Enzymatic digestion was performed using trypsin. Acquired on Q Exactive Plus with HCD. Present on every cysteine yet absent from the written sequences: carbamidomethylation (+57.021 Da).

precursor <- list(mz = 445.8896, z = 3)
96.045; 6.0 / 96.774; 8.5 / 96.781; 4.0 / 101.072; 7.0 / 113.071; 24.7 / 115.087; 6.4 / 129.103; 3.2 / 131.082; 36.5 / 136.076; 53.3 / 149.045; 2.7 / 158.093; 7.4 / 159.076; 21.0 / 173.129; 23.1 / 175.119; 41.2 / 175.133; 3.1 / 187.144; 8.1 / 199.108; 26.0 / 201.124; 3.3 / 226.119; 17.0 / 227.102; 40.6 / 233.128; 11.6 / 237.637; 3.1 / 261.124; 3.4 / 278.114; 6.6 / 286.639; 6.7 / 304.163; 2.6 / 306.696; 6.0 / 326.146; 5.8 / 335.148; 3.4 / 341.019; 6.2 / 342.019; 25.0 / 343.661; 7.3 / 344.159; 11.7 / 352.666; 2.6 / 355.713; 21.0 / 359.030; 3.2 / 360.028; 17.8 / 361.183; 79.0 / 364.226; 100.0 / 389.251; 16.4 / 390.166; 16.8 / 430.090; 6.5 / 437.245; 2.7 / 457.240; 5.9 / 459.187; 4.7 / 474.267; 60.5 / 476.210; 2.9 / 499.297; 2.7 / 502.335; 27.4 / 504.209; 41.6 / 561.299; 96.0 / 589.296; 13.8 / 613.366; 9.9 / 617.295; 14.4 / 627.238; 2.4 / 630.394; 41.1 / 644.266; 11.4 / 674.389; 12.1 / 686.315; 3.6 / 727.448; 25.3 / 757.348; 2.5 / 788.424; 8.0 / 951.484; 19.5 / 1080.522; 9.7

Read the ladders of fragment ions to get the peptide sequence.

With m/z 445.8896 and charge 3+, the precursor has a neutral mass of 1334.647 Da.

y ions read from the C-terminal end; the starting point is water plus a proton (19.018):
y1 175.119: +156.101 = R
y2 304.163: +129.044 = E
y3 361.183: +57.020 = G
y4 474.267: +113.084 = L/I
y5 561.299: +87.032 = S
y6 674.389: +113.090 = L/I
y7 788.424: +114.035 = N
y8 951.484: +163.060 = Y
y9 1080.522: +129.038 = E
Subtract the last y ion from the whole peptide (MH+): 255.13 = a stretch of undetermined residues

From these steps alone: <gap 255.13>EYNLSLGER. Read L as L or I.

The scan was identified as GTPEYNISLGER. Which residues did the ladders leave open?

GTP weighs 255.122, for the gap of 255.13.
Calculated mass 1334.647 Da; observed 1334.647 Da.

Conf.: 99%
Assignments:
m/z 175.12: y1 +R
m/z 304.16: y2 +E
m/z 361.18: y3 +G
m/z 474.27: y4 +L
m/z 237.64: y4++
m/z 561.30: y5 +S
m/z 674.39: y6 +I
m/z 788.42: y7 +N
m/z 951.48: y8 +Y
m/z 1080.52: y9 +E
m/z 589.30: y10++ +P
m/z 159.08: b2 +GT
m/z 158.09: y1-NH3
m/z 344.16: y3-NH3
m/z 457.24: y4-NH3
m/z 644.27: b6-H2O
m/z 757.35: b7-H2O
m/z 131.08: a2
m/z 173.13: int IS-CO
m/z 199.11: int TP
m/z 201.12: int IS
m/z 227.10: int PE
m/z 278.11: int YN
m/z 390.17: int PEY
m/z 504.21: int PEYN
m/z 617.30: int PEYNI
m/z 136.08: immonium Y